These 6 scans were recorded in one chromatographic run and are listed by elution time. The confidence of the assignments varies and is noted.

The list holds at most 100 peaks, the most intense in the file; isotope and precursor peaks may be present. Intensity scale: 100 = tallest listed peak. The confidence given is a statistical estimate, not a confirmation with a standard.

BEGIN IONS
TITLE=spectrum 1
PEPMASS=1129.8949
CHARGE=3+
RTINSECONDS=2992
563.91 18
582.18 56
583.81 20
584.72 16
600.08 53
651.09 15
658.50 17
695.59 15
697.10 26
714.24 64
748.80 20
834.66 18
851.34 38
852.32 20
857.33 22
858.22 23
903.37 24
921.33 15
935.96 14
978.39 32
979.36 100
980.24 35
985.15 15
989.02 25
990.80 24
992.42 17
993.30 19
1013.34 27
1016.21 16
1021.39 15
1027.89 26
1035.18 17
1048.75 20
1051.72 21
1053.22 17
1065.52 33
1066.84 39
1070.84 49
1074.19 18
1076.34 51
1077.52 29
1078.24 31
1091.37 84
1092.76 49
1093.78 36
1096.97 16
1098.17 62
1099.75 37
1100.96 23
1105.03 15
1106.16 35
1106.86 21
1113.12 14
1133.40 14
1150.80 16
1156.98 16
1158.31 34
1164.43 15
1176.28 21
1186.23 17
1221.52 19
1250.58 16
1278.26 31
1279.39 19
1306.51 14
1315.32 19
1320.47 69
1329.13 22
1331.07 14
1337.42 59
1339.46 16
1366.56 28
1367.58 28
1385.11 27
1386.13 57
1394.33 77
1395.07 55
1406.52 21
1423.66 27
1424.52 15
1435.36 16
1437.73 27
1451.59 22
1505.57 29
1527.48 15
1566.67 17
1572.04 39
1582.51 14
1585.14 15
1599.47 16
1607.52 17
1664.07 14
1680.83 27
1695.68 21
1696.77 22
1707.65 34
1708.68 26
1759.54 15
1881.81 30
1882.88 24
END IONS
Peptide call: RLLGPQNAAAVFQAQNSDVQDSPQHNPEQAR selected as M+1 (prob. 35%); or RLLGPQNAAAVFQAQN[Deamidated]SDVQDSPQHNPEQAR (prob. 20%); or RLLGPQNAAAVFQAQ[Deamidated]NSDVQDSPQHNPEQAR (prob. 15%); or RLLGPQNAAAVFQ[Deamidated]AQNSDVQDSPQHNPEQAR (prob. 10%)
Labelled peaks (first sequence): 582.18: y10^2+ or y5-18, 600.08: y5, 714.24: y6, 851.34: y7, 852.32: y7 isotope, 903.37: b9-18, 921.33: b9, 979.36: y8, 980.24: y8 isotope, 992.42: b10, 1076.34: y9, 1077.52: y9 isotope, 1221.52: b12-17, 1337.42: b25^2+, 1366.56: b13, 1367.58: b13 isotope, 1385.11: b26-18^2+, 1394.33: b26^2+, 1406.52: y12, 1437.73: b14, 1505.57: y13, 1707.65: y15, 1708.68: y15 isotope, 1881.81: b18, 1882.88: b18 isotope

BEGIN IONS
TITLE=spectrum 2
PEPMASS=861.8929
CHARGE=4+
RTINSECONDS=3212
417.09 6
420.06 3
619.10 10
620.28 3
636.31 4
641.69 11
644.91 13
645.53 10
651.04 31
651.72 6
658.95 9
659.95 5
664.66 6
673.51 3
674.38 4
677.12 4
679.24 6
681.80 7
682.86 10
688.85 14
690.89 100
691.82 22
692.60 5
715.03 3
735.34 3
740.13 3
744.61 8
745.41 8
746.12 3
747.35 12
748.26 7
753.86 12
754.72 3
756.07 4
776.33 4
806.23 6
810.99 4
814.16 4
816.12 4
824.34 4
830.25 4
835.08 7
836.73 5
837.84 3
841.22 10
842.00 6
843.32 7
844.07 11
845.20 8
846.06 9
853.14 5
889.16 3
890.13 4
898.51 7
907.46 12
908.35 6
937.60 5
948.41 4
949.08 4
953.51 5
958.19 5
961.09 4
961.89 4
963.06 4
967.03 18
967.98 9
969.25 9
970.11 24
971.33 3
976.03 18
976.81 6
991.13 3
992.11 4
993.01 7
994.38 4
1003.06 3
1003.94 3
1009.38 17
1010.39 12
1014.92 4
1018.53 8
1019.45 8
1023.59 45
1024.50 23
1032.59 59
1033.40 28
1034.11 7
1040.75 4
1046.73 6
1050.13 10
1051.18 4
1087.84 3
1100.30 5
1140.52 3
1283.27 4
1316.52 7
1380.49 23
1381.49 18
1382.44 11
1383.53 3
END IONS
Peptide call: ESEKENYLSEHC[Carbamidomethyl]PPLHIPGSM[Oxidation]SEVQELC[Carbamidomethyl]K selected as M+1 (prob. 90%)
Molecular formula: C145H227N39O52S3
Labelled peaks: 651.04: b16^3+, 688.85: b17^3+, 690.89: y12^2+, 747.35: y13^2+, 753.86: b12^2+, 776.33: y6, 907.46: b15^2+, 967.03: b16-18^2+, 976.03: b16^2+, 1023.59: b17-18^2+, 1032.59: b17^2+, 1380.49: y12, 1381.49: y12 isotope

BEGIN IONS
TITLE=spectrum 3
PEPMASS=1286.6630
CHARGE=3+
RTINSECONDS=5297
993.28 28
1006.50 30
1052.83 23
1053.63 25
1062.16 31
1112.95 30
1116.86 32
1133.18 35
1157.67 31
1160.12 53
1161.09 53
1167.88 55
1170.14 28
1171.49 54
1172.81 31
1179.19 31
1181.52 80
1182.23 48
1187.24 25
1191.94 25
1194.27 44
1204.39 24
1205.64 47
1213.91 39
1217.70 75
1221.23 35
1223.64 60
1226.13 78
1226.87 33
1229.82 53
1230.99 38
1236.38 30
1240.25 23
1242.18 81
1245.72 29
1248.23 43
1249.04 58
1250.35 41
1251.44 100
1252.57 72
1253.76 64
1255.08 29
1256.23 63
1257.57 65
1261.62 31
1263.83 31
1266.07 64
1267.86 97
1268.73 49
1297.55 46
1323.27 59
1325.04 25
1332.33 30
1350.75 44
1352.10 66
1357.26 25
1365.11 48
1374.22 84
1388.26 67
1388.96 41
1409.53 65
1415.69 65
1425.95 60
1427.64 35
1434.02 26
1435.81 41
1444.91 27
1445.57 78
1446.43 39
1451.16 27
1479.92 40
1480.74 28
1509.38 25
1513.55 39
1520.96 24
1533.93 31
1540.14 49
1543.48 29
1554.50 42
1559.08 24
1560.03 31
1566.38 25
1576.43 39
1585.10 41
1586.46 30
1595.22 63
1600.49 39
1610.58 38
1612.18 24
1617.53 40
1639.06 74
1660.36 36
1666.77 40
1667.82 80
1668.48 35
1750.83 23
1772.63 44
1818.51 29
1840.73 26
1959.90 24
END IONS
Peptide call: no confident match

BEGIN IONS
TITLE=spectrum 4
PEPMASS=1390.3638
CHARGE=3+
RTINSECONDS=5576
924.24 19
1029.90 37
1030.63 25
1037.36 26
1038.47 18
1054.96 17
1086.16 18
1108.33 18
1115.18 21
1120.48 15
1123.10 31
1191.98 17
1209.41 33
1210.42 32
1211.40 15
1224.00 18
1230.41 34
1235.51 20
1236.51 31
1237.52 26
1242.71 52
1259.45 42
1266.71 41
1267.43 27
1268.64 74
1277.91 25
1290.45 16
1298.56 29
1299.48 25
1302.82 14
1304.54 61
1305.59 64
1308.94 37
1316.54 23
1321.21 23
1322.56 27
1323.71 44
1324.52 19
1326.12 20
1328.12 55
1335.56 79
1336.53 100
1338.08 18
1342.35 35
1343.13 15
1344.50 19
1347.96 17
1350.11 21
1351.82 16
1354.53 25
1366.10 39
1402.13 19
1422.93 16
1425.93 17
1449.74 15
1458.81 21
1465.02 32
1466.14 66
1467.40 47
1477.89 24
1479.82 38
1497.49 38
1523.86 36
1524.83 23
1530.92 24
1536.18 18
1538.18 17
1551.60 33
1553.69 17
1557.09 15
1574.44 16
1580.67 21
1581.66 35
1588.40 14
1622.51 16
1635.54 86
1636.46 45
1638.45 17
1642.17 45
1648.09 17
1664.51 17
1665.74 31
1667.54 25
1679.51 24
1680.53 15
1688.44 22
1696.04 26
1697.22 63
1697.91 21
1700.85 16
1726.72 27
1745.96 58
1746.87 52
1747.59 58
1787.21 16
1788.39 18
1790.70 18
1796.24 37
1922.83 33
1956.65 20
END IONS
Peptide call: AALPSHVVTMLDNFPTNLHPM[Oxidation]SQLSAAVTALNSESNFAR selected as M+1 (prob. 75%); or AALPSHVVTMLDNFPTNLHP[Oxidation]MSQLSAAVTALNSESNFAR selected as M+1 (prob. 20%)
Labelled peaks (first sequence): 924.24: y8, 1029.90: b19^2+, 1037.36: y9, 1038.47: y9 isotope, 1120.48: b11 or b32^3+, 1209.41: y11, 1235.51: b12, 1259.45: b36^3+ or b23^2+, 1316.54: b24^2+, 1336.53: y25^2+, 1467.40: y27^2+, 1530.92: b29^2+, 1581.66: y29^2+, 1697.22: y31^2+, 1796.24: y33^2+

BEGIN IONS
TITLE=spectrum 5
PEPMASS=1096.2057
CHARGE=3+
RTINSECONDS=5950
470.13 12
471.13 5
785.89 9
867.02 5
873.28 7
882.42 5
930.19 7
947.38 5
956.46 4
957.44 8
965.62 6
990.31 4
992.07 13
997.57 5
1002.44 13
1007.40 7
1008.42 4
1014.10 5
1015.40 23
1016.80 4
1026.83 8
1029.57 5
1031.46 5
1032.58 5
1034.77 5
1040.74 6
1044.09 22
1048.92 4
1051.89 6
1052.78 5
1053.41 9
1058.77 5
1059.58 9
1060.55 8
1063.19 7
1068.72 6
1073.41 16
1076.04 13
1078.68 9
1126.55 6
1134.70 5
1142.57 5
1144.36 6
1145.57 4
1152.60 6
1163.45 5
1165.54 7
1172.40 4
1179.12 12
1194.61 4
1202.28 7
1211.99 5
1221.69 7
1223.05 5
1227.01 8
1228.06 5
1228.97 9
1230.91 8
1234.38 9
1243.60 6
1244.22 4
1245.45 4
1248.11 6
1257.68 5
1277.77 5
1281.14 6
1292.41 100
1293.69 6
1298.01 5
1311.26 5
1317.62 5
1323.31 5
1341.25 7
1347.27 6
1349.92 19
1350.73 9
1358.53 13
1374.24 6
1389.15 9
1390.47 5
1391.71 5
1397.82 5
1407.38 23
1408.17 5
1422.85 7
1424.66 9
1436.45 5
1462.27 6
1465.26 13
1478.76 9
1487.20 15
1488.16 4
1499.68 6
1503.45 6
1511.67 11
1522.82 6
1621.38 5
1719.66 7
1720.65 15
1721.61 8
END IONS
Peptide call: ELAC[Carbamidomethyl]DDPEAEQVALLAVDYLNN[Deamidated]HLLQGFK (prob. 40%); or ELAC[Carbamidomethyl]DDPEAEQVALLAVDYLN[Deamidated]NHLLQGFK (prob. 25%); or ELAC[Carbamidomethyl]DDPEAEQVALLAVDYLNNHLLQ[Deamidated]GFK (prob. 20%); or ELAC[Carbamidomethyl]DDPEAEQ[Deamidated]VALLAVDYLNNHLLQGFK (prob. 5%)
Labelled peaks (first sequence): 957.44: y8, 965.62: y17^2+, 992.07: y26^3+, 1015.40: y18^2+, 1053.41: y28^3+ or y9-18, 1179.12: y21^2+, 1243.60: y22^2+, 1292.41: y23^2+, 1349.92: y24^2+, 1407.38: y25^2+, 1487.20: y26^2+, 1522.82: y27^2+

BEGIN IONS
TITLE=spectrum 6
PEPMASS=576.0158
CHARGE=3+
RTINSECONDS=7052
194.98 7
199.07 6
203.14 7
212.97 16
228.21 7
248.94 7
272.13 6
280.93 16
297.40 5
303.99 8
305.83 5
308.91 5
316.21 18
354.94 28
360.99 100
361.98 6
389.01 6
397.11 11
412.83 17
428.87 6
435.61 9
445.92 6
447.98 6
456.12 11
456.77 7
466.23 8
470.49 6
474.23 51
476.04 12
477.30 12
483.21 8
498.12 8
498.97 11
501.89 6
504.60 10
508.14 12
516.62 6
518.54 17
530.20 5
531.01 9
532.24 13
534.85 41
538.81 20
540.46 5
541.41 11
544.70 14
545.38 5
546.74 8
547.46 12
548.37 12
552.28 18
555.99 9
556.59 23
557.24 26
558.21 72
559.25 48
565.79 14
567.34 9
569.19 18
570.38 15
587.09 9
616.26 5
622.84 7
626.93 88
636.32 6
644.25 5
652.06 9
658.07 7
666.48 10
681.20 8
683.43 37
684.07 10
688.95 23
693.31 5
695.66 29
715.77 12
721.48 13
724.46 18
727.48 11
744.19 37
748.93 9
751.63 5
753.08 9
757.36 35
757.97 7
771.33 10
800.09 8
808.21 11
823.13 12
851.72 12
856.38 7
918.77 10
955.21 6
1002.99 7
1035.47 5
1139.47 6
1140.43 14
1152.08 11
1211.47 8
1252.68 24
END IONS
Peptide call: LVALTLLGACLALIGER (prob. 99%)
Molecular formula: C78H140N20O21S; Mass error: +1.9 ppm
Labelled peaks: 194.98: b2-18, 212.97: b2, 303.99: y2, 360.99: y3, 361.98: y3 isotope, 397.11: b4, 474.23: y4, 498.12: b5, 501.89: y10^2+, 534.85: b11^2+, 558.21: y11^2+, 626.93: b13^2+, 683.43: b14^2+, 724.46: b7, 757.36: y15^2+, 771.33: y7, 856.38: y8-18, 1139.47: b12, 1252.68: b13

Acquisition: Proteolysis was carried out with trypsin. The method of fragmentation was CID. Low-resolution MS/MS; allow 0.5 m/z on fragment masses.